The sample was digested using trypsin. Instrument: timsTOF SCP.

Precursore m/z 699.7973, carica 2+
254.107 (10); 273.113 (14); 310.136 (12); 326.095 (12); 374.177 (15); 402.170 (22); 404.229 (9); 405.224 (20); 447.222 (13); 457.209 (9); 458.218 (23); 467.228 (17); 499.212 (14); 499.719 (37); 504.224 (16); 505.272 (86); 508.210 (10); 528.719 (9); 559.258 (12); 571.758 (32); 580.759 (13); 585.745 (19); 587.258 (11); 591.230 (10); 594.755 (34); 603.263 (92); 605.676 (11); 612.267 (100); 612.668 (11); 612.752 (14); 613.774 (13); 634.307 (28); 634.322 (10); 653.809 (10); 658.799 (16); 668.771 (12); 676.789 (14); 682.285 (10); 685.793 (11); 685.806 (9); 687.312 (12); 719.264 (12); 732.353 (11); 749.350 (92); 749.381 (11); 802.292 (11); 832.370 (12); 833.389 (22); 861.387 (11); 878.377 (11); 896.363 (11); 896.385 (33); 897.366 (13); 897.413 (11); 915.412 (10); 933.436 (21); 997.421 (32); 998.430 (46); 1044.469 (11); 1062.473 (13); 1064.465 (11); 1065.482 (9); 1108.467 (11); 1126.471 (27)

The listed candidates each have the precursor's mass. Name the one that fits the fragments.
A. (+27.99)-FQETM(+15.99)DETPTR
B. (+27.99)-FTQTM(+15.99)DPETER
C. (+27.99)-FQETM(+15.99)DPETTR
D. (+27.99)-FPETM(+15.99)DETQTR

(+27.99)-FPETM(+15.99)DETQTR, choice D. Matches among the b and y ions: 1 for A, 1 for B, 1 for C and 10 for D.

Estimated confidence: 90%
Fragment annotation:
- 374.18: a3
- 402.17: b3
- 404.23: y3
- 499.21: y8²⁺
- 505.27: y4
- 603.26: y10-H2O²⁺
- 612.27: y10²⁺
- 634.32: y5
- 719.26: internal PETM(+15.99)DE
- 749.35: y6
- 878.38: y7-H2O
- 896.39: y7
- 933.44: y8-CH4SO
- 997.42: y8
- 1062.47: y9-CH4SO
- 1108.47: y9-H2O
- 1126.47: y9